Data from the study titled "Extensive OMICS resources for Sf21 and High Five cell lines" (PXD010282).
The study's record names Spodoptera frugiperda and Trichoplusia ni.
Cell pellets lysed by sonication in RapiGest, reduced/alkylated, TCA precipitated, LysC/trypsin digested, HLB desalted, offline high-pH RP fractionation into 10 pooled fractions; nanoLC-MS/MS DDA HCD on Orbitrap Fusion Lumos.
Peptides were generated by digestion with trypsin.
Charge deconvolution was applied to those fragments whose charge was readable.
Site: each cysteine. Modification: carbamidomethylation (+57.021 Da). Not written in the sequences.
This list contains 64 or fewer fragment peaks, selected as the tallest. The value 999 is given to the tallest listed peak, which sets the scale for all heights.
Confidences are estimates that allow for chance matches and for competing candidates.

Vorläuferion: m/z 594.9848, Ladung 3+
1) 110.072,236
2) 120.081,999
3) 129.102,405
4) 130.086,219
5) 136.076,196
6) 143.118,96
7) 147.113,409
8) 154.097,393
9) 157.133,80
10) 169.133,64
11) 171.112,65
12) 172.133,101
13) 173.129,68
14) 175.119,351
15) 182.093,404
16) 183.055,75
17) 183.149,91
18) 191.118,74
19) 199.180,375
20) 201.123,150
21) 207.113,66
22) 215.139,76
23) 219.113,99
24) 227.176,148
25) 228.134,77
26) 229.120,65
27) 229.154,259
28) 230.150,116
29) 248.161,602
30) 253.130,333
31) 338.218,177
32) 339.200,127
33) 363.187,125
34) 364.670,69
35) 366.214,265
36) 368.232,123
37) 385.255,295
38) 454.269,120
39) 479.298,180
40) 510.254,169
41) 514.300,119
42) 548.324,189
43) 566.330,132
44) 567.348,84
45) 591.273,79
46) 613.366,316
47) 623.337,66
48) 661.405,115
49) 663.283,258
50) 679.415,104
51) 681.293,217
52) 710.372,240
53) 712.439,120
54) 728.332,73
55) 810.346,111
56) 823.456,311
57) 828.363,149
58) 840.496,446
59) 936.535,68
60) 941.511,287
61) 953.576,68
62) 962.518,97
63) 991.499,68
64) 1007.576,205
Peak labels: {"immonium H": 110.072, "immonium F": 120.081, "y1+": 175.119, "GAV internal": 228.134, "y3-NH3+": 368.232, "y3+": 385.255, "y4+": 514.300, "y5+": 613.366, "b6-H2O+": 663.283, "b6+": 681.293, "y6+": 712.439, "b7-H2O+": 810.346, "b7+": 828.363, "y8+": 840.496, "y9+": 953.576}
ID: HDNLNSFIGAVVEPLR at M+2
Assignment confidence: very high
Modified residues: none | Calculated monoisotopic mass: 1779.9268 Da | Bonds covered: 8 of 15 | Order not fixed by the main ion series: H1-S6, G9-A10, P14-L15